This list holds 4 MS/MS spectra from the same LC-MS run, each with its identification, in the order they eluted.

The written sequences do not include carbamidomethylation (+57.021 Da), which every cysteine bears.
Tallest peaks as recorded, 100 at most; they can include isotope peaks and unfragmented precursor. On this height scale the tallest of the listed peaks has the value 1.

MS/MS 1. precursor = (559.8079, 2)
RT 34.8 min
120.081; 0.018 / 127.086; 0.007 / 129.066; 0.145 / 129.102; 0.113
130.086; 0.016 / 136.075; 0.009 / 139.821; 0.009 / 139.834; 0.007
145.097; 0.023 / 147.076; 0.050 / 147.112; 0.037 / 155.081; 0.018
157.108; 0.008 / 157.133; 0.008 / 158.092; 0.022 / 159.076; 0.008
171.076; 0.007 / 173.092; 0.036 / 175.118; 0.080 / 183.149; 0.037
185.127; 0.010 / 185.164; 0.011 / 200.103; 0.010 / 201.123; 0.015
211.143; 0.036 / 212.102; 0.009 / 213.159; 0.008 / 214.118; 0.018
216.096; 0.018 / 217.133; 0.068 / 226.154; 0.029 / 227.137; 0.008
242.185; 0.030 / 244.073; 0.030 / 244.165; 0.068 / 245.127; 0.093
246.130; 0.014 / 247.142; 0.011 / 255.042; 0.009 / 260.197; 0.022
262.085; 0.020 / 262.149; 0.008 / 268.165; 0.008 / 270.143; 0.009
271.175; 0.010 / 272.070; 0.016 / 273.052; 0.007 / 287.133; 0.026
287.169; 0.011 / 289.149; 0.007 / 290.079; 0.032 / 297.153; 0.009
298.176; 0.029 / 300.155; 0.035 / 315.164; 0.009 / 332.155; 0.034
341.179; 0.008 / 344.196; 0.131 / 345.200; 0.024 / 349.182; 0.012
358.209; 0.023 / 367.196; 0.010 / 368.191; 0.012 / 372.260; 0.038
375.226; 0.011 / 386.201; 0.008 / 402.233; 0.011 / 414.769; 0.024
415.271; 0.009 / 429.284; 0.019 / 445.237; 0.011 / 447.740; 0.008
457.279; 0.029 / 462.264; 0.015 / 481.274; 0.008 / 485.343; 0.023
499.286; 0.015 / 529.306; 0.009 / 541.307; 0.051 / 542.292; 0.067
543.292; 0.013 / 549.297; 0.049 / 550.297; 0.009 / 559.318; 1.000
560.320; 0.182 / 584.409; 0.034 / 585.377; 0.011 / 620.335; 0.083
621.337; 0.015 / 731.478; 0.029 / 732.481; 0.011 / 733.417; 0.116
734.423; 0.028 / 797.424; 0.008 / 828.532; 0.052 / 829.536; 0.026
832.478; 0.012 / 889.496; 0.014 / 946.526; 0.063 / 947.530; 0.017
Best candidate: ATGGVLASSSLR
Confidence: confident
Interpreted peaks:
  145.10 a2
  155.08 b2-H2O
  157.11 y1-H2O
  158.09 y1-NH3
  173.09 b2
  175.12 y1
  212.10 b3-H2O
  214.12 internal GGV
  216.10 internal TGG
  271.18 y2-NH3
  287.13 b4
  315.16 internal TGGV
  358.21 y3-NH3
  368.19 b5-H2O
  386.20 b5
  445.24 y4-NH3
  462.26 y4
  481.27 b6-H2O
  499.29 b6
  549.30 y5
  550.30 y5 isotope
  620.34 y6
  621.34 y6 isotope
  733.42 y7
  734.42 y7 isotope
  832.48 y8
  889.50 y9
  946.53 y10
  947.53 y10 isotope

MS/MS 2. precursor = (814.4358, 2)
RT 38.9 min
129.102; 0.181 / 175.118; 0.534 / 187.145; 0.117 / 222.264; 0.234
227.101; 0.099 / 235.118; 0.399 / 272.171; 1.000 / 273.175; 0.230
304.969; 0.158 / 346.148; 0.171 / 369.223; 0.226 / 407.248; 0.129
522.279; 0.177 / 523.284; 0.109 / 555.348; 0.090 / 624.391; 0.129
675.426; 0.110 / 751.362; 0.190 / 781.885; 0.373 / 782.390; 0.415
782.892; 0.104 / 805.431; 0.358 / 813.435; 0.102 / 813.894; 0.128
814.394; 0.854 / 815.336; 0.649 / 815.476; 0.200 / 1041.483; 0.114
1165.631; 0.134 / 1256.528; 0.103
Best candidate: HPEVYQHLGVVPPR
Confidence: probable
Interpreted peaks:
  175.12 y1
  227.10 internal PE
  235.12 b2
  272.17 y2
  273.18 y2 isotope
  346.15 b3-H2O
  369.22 y3
  805.43 parent-H2O²⁺

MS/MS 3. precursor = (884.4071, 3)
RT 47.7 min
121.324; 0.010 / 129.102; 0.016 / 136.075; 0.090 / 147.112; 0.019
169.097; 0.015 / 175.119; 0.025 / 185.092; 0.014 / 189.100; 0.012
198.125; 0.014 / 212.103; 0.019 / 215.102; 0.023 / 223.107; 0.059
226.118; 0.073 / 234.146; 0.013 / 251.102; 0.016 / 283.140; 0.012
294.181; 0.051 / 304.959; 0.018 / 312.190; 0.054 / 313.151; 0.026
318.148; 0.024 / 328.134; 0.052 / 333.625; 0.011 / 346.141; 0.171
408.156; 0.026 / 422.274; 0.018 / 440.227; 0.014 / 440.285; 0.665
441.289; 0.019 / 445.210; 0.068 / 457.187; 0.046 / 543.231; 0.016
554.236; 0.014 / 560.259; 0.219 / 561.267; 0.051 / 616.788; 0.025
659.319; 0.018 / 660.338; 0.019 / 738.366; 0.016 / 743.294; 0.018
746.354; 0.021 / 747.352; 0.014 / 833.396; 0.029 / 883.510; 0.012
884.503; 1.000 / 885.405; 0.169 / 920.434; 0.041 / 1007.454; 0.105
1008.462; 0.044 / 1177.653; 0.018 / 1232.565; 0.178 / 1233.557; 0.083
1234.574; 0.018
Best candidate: TTTPNMNPAISYQPQSSSSVPCQR
Confidence: probable
Interpreted peaks:
  136.08 Imm-Y
  175.12 y1
  185.09 b2-H2O
  283.14 internal NPA
  313.15 internal TPN
  457.19 internal PNMN
  543.23 y4-NH3
  554.24 internal PNMNP
  560.26 y4
  561.27 y4 isotope
  616.79 y11²⁺
  659.32 y5
  660.34 internal PAISYQ
  743.29 b7-NH3
  746.35 y6
  747.35 y6 isotope
  833.40 y7
  920.43 y8
  1007.45 y9
  1008.46 y9 isotope
  1232.57 y11

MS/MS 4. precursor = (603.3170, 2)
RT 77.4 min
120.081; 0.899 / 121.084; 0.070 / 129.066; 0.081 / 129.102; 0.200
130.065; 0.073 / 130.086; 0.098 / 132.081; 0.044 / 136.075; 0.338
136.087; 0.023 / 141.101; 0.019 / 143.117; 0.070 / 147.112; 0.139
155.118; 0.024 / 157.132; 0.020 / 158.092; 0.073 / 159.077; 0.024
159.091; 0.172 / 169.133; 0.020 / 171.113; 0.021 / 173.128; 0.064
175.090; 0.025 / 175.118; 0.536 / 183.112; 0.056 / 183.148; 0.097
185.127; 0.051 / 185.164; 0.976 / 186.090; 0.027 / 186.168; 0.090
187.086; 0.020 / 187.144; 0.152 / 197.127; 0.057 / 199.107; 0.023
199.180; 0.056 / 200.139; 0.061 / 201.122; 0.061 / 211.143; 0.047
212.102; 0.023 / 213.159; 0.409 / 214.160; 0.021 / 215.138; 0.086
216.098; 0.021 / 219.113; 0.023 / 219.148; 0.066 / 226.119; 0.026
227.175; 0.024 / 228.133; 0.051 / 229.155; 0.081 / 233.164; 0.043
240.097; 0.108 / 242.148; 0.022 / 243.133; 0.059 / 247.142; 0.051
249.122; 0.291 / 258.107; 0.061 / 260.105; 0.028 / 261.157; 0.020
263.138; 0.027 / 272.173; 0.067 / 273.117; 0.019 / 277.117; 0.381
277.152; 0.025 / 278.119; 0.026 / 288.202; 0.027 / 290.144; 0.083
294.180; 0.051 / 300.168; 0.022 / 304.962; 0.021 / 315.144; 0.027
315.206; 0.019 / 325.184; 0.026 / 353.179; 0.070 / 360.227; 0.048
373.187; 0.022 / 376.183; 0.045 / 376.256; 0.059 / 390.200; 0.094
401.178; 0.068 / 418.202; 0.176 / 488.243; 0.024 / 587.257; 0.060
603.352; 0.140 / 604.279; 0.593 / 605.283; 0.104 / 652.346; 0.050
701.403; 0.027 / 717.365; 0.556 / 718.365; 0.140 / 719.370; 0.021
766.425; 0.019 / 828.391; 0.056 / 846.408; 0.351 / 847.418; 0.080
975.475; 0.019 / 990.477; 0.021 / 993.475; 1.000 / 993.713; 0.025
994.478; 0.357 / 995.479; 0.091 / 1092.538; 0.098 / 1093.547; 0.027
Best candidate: LVFELWQDR
Confidence: confident
Interpreted peaks:
  120.08 Imm-F
  121.08 Imm-F isotope
  158.09 y1-NH3
  159.09 Imm-W
  175.12 y1
  185.16 a2
  186.17 a2 isotope
  213.16 b2
  214.16 b2 isotope
  215.14 internal EL-CO
  219.15 internal VF-CO
  243.13 internal EL
  247.14 internal VF
  249.12 internal FE-CO
  272.17 internal LW-CO
  273.12 y2-NH3
  277.12 internal FE
  278.12 internal FE isotope
  290.14 y2
  300.17 internal LW
  315.14 internal WQ
  360.23 b3
  376.18 internal VFE
  390.20 internal FEL
  401.18 y3-NH3
  418.20 y3
  587.26 y4-NH3
  717.37 y5
  718.37 y5 isotope
  719.37 y5 2nd isotope
  828.39 y6-H2O
  846.41 y6
  847.42 y6 isotope
  993.48 y7
  994.48 y7 isotope
  995.48 y7 2nd isotope
  1092.54 y8
  1093.55 y8 isotope

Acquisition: Source organism: Mus musculus. Sample conditions: material: male germ cells; fraction: fraction 4. Digestion of the proteins employed trypsin. The spectra come from Q Exactive HF, and fragmentation was by HCD.